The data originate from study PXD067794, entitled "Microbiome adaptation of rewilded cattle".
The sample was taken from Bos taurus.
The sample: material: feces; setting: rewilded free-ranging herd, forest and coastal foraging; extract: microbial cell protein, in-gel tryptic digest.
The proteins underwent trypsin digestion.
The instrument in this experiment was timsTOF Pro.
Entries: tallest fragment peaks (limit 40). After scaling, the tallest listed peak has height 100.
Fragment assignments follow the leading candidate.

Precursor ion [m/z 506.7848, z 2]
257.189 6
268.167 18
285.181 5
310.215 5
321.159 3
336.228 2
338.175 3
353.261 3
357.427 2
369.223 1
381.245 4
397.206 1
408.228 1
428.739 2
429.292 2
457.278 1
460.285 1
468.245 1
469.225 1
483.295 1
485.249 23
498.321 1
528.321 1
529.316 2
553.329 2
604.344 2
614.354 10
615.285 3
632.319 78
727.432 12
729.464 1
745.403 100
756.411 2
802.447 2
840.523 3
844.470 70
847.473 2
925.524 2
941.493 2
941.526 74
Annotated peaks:
ion	m/z
y3 +FYR	485.249
y4 +F	632.319
y5 +L	745.403
y6 +V	844.470
y7 +P	941.526
b3 +APV	268.167
b4 +L	381.245
b5 +F	528.321
y2-17	321.159
y4-17	615.285
int. PVL	310.215
int. LFF	408.228
int. PVLF	457.278
Plausible peptides:
1) APVLFFYR	99%
Calculated mass: 1011.5542 Da
Precursor error: +0.8 ppm
Intensity explained: 84%
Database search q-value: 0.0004
Observed mass: 1011.555 Da
Residues whose order the peaks leave open: F6-R8